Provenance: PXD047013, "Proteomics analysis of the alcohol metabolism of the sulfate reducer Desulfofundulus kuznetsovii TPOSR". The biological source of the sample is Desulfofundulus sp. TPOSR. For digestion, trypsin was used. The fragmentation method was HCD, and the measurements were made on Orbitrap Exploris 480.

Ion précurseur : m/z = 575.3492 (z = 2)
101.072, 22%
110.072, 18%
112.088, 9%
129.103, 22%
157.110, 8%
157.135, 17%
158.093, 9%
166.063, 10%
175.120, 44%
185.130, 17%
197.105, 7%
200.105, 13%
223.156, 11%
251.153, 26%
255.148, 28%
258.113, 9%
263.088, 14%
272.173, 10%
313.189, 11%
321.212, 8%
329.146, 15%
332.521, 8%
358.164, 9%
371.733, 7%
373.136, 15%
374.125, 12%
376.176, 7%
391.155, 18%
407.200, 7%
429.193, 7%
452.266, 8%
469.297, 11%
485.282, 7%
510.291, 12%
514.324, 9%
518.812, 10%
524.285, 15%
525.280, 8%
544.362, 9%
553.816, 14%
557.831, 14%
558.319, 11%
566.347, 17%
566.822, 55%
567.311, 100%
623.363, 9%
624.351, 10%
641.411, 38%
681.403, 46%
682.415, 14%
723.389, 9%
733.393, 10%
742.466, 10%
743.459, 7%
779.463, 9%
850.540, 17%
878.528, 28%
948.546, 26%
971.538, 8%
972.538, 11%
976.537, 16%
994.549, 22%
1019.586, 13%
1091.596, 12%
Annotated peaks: 112.088 -> imm. R-17 | 157.110 -> y_1-18 | 157.135 -> a_2 | 158.093 -> y_1-17 | 175.120 -> y_1 | 185.130 -> b_2 | 200.105 -> internal-AGA | 255.148 -> y_2-17 | 272.173 -> y_2 | 313.189 -> b_4 | 452.266 -> b_5-17 | 469.297 -> b_5 | 485.282 -> y_4 | 510.291 -> y_10-17^2 | 518.812 -> y_10^2 | 566.347 -> b_6 | 681.403 -> y_6 | 779.463 -> b_8 | 878.528 -> b_9 | 948.546 -> y_9-17 | 1019.586 -> y_10-17
Shortlist:
  IAGARPVNVPR: 99%
PTMs: none | Chemical formula: C50H88N18O13 | Monoisotopic mass: 1148.6778 Da | Precursor error: +5.2 ppm | Bonds covered: 9 of 10 | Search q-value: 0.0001 | From protein: Histidinol-phosphate aminotransferase (hisC, A0A1M6IUU5) | Protein positions: 123-133 | Observed mass: 1148.684 Da | Residues the ladder does not order: G3-A4